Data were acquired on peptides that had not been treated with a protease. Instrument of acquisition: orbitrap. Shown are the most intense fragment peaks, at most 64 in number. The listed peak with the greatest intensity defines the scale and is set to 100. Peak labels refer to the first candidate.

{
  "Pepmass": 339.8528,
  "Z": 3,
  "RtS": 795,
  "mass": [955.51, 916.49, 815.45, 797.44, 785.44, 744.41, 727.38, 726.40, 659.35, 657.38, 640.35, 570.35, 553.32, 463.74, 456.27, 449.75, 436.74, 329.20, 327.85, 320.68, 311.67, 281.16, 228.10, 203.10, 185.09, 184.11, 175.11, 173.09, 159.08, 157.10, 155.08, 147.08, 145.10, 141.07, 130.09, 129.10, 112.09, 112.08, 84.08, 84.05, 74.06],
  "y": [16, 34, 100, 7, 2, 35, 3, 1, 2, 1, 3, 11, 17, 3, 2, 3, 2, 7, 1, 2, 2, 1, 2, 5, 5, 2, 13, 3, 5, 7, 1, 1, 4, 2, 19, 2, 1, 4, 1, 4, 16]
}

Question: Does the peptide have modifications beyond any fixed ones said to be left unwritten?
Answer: No, nothing to report.

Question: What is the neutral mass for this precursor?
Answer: 1016.537 Da, which is the difference m/z − 1.00728 multiplied by 3.

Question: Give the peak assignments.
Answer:
y(5)	570.35
y(6) +S	657.38
y(6)^2	329.20
y(7) +S	744.41
y(8) +A	815.45
y(9) +T	916.49
b(2) +TT	203.10
y(4)-NH3	456.27
y(5)-NH3	553.32
y(6)-NH3	640.35
y(6)-NH3^2	320.68
y(7)-H2O	726.40
y(7)-NH3	727.38
y(8)-H2O	797.44
y(9)-H2O^2	449.75
b(2)-H2O	185.09
a(1)	74.06
a(2)	175.11
int. AS-H2O	141.07
int. TA-CO	145.10
int. TA-H2O	155.08
int. AS	159.08
int. TA	173.09
Imm-R-NH3	112.09

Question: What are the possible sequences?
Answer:
1) TTASSPARAR: 99%